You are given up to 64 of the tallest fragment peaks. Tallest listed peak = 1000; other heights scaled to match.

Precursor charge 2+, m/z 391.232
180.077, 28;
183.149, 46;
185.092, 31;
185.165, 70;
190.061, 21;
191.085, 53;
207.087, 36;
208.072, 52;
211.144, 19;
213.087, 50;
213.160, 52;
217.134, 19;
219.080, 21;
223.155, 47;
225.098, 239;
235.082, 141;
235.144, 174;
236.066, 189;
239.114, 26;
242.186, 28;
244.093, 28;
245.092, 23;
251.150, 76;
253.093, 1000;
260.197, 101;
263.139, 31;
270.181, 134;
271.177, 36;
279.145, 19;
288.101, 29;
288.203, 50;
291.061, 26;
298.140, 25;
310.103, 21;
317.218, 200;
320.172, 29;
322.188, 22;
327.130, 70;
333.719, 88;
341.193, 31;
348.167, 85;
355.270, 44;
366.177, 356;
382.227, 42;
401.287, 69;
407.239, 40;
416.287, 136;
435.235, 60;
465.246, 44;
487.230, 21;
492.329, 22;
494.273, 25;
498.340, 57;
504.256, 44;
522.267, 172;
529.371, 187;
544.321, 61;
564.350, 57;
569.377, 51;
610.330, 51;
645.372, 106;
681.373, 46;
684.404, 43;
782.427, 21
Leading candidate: DHLVGLK
Confidence: 98%
Mods: none | Formula: C35H60N10O10 | Monoisotopic mass: 780.4494 Da | Matched intensity: 63% | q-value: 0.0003 | Protein: DNA-directed RNA polymerase subunit beta' (rpoC, Q8KG14) | Taxon: Chlorobaculum tepidum | Termini: one end was not made by the enzyme
Assigned peaks: {"185.165": "internal LV-CO", "213.160": "internal LV", "223.155": "internal HL-CO", "225.098": "a2", "235.082": "b2-H2O", "242.186": "y2-H2O", "251.150": "internal HL", "253.093": "b2", "260.197": "y2", "270.181": "internal LVG", "317.218": "y3", "333.719": "y6(2+)", "348.167": "b3-H2O", "366.177": "b3", "382.227": "precursor-H2O(2+)", "407.239": "internal HLVG", "416.287": "y4", "465.246": "b4", "494.273": "a5", "504.256": "b5-H2O", "522.267": "b5", "529.371": "y5"}

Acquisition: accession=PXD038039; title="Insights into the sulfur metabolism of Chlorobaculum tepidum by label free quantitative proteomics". The sample was obtained from Chlorobaculum tepidum TLS. Conditions of this sample: material: whole cell lysate; time: 40 hours post incubation. Peptides were produced with trypsin as the protease. Fragmented by HCD.